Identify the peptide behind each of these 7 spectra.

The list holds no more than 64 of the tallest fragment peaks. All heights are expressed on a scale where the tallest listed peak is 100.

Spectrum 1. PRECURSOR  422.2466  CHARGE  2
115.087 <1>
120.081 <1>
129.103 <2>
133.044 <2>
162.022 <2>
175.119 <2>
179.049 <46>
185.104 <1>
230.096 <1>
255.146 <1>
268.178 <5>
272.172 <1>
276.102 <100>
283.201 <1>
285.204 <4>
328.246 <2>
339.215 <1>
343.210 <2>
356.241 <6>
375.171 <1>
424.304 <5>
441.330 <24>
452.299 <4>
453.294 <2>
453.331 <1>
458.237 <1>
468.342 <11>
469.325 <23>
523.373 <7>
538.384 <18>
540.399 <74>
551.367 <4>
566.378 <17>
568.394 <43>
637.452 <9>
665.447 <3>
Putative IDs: {"KRAIVPC(cam)": "85%"}
Chemical formula: C36H66N12O9S
Explained intensity: 82%
Marked peaks: {"133.04": "immonium C(cam)", "179.05": "y1", "268.18": "b2-NH3", "276.10": "y2", "285.20": "b2", "328.25": "a3", "339.22": "b3-NH3", "356.24": "b3", "375.17": "y3", "441.33": "a4", "452.30": "b4-NH3", "469.33": "b4", "540.40": "a5", "551.37": "b5-NH3", "568.39": "b5", "637.45": "a6", "665.45": "b6"}

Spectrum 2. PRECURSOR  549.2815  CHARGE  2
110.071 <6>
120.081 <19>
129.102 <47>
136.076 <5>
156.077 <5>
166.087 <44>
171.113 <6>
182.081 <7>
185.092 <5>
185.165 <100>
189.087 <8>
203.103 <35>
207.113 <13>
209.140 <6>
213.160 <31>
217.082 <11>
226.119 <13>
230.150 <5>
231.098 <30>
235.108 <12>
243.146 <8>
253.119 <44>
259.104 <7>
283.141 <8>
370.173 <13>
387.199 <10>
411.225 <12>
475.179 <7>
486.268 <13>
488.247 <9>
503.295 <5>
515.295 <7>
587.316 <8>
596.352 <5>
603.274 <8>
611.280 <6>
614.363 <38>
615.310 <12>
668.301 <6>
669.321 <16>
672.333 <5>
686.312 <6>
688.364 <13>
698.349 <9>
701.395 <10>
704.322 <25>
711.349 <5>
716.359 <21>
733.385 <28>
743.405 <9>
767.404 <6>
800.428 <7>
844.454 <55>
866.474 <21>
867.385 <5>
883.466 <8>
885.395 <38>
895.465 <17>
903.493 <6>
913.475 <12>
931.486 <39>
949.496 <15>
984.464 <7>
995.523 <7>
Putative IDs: {"TEVRETKSF with an M+1 precursor": "90%"}
Chemical formula: C47H77N13O17
Explained intensity: 41%
Organism: Caenorhabditis elegans
Marked peaks: {"120.08": "immonium F", "166.09": "y1", "203.10": "a2", "231.10": "b2", "235.11": "y2-H2O", "253.12": "y2", "387.20": "internal RET", "486.27": "b4", "515.30": "internal RETK", "587.32": "a5", "615.31": "b5", "688.36": "a6", "698.35": "b6-H2O", "716.36": "b6", "767.40": "y6", "844.45": "b7", "866.47": "y7", "903.49": "a8", "913.48": "b8-H2O", "931.49": "b8", "995.52": "y8"}

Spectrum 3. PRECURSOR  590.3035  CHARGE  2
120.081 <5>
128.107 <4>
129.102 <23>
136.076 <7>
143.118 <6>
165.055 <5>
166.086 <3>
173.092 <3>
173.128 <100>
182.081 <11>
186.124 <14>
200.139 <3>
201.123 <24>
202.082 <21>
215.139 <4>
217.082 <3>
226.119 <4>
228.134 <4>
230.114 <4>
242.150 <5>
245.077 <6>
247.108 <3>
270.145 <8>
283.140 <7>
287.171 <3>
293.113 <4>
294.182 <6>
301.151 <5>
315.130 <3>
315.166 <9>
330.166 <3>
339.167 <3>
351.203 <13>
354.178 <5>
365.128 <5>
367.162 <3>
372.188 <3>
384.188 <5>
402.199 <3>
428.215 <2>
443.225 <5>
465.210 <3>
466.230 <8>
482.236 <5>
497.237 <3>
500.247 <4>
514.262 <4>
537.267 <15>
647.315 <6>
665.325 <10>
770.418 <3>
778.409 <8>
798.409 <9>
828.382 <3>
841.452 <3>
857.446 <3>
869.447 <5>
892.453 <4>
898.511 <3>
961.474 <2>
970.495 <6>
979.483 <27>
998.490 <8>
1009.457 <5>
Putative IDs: {"SISNIQADGKF": "99%"}
Chemical formula: C51H82N14O18
Explained intensity: 64%
Organism: Caenorhabditis elegans
Marked peaks: {"120.08": "immonium F", "166.09": "y1", "173.13": "a2", "186.12": "internal GK", "200.14": "internal NI-CO", "201.12": "b2", "202.08": "internal SN", "228.13": "internal NI", "242.15": "internal IQ", "270.15": "b3-H2O", "294.18": "y2", "301.15": "internal DGK", "315.13": "internal QAD", "315.17": "internal ISN", "351.20": "y3", "372.19": "internal ADGK", "384.19": "b4-H2O", "402.20": "b4", "428.22": "internal IQAD", "443.23": "internal SNIQ", "466.23": "y4", "537.27": "y5", "647.32": "y6-H2O", "665.33": "y6", "778.41": "y7", "892.45": "y8", "961.47": "y9-H2O", "979.48": "y9"}

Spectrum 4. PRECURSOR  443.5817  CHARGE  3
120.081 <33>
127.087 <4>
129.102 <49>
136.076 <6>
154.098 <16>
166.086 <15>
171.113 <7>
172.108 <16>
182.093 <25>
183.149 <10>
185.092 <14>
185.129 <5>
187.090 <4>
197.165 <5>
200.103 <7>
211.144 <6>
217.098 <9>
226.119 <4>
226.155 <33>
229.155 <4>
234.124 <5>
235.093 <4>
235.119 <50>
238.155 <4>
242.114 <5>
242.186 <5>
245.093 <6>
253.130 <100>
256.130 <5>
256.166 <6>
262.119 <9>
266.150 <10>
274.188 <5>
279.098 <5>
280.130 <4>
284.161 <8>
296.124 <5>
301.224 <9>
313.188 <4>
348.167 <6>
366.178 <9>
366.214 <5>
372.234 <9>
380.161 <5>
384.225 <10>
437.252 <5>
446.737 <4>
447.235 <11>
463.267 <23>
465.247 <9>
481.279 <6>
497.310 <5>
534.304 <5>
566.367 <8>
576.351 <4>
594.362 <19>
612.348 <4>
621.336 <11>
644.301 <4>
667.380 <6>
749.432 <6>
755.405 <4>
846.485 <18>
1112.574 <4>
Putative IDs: {"QAPSVPKSAPIPH": "99%"}
Chemical formula: C60H97N17O17
Explained intensity: 49%
Organism: Caenorhabditis elegans
Marked peaks: {"172.11": "a2", "182.09": "b2-H2O", "200.10": "b2", "235.12": "y2-H2O", "253.13": "y2", "256.13": "internal APS", "266.15": "internal PSV-H2O", "280.13": "b3-NH3", "284.16": "internal PSV", "313.19": "internal PKS", "366.18": "b4-H2O", "366.21": "y3", "384.23": "internal PKSA", "463.27": "y4", "465.25": "b5-H2O", "481.28": "internal PKSAP", "534.30": "y5", "594.36": "internal PKSAPI", "621.34": "y6", "749.43": "y7", "846.49": "y8"}

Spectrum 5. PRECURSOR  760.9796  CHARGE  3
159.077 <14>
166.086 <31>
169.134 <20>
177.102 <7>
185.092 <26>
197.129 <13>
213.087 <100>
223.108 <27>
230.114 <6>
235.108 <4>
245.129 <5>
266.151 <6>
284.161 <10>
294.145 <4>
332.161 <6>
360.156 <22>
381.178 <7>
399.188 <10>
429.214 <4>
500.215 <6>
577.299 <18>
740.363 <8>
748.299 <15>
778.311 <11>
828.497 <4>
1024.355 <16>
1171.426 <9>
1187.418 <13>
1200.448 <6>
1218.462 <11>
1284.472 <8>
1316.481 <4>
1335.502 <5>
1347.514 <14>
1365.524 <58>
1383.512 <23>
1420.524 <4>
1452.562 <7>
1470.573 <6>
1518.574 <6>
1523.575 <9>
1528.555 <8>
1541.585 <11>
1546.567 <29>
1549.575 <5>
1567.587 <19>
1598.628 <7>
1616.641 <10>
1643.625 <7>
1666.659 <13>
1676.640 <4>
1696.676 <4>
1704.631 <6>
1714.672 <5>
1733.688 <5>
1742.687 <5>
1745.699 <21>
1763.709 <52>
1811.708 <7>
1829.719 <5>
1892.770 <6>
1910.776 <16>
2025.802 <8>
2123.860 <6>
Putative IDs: {"GTPDFPVSDGPSGSSDYPVSAGF with a calcium ion in place of two protons (+37.947 Da); the site is not settled": "90%"}
Organism: Caenorhabditis elegans
Marked peaks: {"159.08": "b2", "166.09": "y1", "169.13": "internal PV-CO", "185.09": "internal PS", "197.13": "internal PV", "213.09": "internal PD", "223.11": "y2", "245.13": "internal FP", "266.15": "internal PVS-H2O", "284.16": "internal PVS", "294.15": "y3", "360.16": "internal PDF", "381.18": "y4", "399.19": "internal PVSD", "500.22": "b5-H2O", "577.30": "y6", "740.36": "y7", "1347.51": "y14-H2O", "1365.52": "y14", "1541.59": "b16", "1549.58": "y16-H2O", "1567.59": "y16", "1666.66": "y17", "1676.64": "a17", "1704.63": "b17", "1745.70": "y18-H2O", "1763.71": "y18", "1892.77": "y19-H2O", "1910.78": "y19", "2025.80": "y20"}

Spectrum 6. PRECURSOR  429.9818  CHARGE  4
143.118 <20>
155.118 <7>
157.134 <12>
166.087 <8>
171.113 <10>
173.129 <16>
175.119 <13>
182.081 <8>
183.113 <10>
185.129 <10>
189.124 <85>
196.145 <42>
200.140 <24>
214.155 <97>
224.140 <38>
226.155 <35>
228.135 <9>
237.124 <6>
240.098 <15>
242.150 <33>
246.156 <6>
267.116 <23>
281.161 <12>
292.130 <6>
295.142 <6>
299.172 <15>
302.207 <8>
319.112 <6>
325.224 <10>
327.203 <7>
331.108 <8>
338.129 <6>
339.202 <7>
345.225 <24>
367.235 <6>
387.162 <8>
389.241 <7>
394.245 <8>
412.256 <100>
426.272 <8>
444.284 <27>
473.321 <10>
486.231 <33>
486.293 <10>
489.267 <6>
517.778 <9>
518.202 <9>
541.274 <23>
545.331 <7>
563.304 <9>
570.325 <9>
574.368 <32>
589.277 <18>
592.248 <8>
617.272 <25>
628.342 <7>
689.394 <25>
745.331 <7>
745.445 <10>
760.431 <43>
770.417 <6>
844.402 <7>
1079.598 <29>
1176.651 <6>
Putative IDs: {"VDRDMINIADTKVAR": "99%"}
Chemical formula: C71H125N23O24S
Explained intensity: 21%
Organism: Caenorhabditis elegans
Marked peaks: {"175.12": "y1", "246.16": "y2", "345.23": "y3", "473.32": "y4", "486.23": "b4", "574.37": "y5", "589.28": "a5", "617.27": "b5", "689.39": "y6", "760.43": "y7", "844.40": "b7"}

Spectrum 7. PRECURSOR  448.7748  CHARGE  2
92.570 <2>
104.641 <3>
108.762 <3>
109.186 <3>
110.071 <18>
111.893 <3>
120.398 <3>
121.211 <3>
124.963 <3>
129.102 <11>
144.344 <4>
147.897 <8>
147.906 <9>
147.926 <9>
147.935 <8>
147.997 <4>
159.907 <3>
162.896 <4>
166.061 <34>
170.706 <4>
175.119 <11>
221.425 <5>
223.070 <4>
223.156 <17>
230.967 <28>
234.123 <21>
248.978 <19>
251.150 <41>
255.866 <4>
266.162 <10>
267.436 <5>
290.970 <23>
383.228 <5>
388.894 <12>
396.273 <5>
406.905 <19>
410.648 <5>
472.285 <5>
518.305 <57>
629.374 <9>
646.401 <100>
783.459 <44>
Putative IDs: {"IHKGTGKR": "98%"}
Chemical formula: C38H69N15O10
Explained intensity: 53%
Organism: Caenorhabditis elegans
Marked peaks: {"110.07": "immonium H", "175.12": "y1", "223.16": "a2", "251.15": "b2", "266.16": "internal HK", "383.23": "y7-H2O²⁺", "518.31": "y5", "629.37": "y6-NH3", "646.40": "y6", "783.46": "y7"}

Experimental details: Source species: Caenorhabditis elegans. Protein cleavage by chymotrypsin.